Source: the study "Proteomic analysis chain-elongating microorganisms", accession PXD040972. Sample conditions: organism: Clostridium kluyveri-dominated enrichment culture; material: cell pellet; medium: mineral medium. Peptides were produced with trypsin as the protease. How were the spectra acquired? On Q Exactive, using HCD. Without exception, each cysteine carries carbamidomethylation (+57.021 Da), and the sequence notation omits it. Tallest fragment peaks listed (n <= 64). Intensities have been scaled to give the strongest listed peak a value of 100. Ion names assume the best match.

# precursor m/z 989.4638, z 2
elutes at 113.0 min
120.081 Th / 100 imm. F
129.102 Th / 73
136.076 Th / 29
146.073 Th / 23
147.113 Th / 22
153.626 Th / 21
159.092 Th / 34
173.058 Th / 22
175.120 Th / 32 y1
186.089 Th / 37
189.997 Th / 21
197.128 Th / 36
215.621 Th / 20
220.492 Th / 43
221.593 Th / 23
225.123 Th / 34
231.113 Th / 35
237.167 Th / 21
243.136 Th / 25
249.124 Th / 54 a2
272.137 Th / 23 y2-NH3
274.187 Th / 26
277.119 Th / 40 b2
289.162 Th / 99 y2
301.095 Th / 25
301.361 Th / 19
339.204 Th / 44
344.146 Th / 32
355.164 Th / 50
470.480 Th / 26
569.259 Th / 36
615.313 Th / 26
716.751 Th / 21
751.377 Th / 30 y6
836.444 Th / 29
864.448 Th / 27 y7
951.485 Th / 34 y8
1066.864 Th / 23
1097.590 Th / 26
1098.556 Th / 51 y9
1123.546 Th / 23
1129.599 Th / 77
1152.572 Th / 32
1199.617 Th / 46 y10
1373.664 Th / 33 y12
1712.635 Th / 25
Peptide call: EFVDNSSTFSLSFLDNR
Confidence: 0.99
Modified residues: none
Monoisotopic mass: 1976.9116 Da
Mass error: +0.7 ppm
Matched intensity: 35%
Order not shown by the fragments: E1-F2, V3-N5, S12-D15